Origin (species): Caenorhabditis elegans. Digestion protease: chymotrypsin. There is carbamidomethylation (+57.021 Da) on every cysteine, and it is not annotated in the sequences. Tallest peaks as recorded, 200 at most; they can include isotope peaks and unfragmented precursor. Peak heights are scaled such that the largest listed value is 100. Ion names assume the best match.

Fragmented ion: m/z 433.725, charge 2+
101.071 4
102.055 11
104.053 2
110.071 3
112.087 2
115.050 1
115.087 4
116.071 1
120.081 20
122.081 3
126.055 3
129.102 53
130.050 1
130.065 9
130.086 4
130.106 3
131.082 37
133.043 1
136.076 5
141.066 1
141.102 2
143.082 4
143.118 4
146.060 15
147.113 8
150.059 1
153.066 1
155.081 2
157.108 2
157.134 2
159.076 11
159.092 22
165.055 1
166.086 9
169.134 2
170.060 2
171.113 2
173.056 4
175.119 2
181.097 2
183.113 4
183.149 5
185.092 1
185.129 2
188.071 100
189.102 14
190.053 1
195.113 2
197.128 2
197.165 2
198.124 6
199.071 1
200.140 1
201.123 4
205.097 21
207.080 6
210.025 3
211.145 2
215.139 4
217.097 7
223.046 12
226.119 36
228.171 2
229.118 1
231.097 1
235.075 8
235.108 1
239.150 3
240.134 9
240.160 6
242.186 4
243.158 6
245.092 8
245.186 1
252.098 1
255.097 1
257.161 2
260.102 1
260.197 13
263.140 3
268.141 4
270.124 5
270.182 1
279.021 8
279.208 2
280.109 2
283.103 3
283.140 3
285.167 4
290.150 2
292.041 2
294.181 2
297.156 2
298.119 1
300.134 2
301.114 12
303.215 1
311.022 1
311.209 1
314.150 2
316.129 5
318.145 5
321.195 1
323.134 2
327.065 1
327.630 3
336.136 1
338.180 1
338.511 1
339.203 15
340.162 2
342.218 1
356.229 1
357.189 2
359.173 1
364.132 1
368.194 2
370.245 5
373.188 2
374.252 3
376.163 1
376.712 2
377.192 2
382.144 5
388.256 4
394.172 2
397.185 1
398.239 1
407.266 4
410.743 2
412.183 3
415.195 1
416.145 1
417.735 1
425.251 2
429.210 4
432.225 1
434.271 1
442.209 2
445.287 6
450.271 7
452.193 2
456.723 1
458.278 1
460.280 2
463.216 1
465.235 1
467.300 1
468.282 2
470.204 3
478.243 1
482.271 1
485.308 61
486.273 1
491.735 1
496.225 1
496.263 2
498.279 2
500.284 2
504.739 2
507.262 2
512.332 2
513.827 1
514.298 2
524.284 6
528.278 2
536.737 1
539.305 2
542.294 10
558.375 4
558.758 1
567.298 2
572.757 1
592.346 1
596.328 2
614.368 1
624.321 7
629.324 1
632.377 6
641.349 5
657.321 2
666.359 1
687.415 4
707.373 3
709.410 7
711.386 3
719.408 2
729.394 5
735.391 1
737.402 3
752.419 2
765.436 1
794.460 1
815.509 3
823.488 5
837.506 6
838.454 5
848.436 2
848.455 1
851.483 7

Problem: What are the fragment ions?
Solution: y1 +K (147.11); y2 +L (260.20); y3 +Q (388.26); y4 +P (485.31); y4^2 (243.16); y5 +F (632.38); y6 +S (719.41); b2 +M(+15.99)S (235.08); b3 +F (382.14); y1-H2O (129.10); y1-NH3 (130.09); y2-H2O (242.19); y3-H2O (370.25); y4-H2O (467.30); y4-NH3 (468.28); b3-CH4SO (318.15); b3-H2O (364.13); b4-CH4SO (415.20); a2 (207.08); Imm-Q (101.07); Imm-M (104.05); Imm-F (120.08)

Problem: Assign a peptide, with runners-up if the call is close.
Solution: M(+15.99)SFPQLK (99%)